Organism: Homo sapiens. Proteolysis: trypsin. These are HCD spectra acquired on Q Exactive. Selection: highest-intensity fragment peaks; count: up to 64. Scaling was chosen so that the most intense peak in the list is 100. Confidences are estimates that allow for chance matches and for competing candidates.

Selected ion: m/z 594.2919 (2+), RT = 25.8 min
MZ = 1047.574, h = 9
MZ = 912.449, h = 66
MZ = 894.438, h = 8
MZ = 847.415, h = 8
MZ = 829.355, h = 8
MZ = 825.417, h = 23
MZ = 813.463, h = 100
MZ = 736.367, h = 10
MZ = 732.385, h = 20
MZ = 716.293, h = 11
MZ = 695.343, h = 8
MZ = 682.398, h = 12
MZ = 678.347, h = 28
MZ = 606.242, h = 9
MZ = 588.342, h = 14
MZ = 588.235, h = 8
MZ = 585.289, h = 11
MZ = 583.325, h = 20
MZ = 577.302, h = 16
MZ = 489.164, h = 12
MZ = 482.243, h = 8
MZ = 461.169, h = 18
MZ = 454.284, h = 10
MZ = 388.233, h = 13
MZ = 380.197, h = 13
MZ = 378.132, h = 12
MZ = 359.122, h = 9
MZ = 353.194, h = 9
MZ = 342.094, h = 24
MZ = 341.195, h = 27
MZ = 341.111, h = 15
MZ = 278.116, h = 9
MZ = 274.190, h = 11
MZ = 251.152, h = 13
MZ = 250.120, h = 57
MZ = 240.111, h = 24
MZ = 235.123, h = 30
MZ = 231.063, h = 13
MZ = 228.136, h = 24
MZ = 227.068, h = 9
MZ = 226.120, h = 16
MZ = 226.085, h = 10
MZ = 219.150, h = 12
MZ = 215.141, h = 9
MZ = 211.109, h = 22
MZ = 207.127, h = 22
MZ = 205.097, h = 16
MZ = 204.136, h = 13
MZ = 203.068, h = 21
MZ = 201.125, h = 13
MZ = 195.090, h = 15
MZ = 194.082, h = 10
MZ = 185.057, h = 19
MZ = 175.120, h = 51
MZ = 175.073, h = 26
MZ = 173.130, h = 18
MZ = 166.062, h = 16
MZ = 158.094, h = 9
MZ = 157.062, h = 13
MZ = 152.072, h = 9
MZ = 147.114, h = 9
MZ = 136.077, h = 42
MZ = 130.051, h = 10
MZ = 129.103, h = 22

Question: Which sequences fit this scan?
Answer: QDDFVEIHGK
How sure: almost certain

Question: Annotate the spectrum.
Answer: 341.195 y(3), 342.094 b(3)-17, 129.103 y(1)-18, 583.325 y(5), 341.111 b(3)-18, 204.136 y(2), 489.164 b(4)-17, 682.398 y(6), 716.293 b(6)-18, 585.289 parent-18^2, 226.085 b(2)-18, 454.284 y(4), 147.114 y(1), 227.068 b(2)-17, 359.122 b(3), 588.235 b(5)-17

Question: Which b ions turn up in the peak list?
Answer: b3.

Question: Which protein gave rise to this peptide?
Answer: Alpha-crystallin A chain (CRYAA, P02489), residues 90 to 99.

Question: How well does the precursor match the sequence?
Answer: The mass error is +6.2 ppm, as the calculated m/z is 594.2882.

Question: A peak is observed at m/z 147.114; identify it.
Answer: You are looking at y(1) at m/z 147.114, which corresponds to the last residue (K), charge 1+.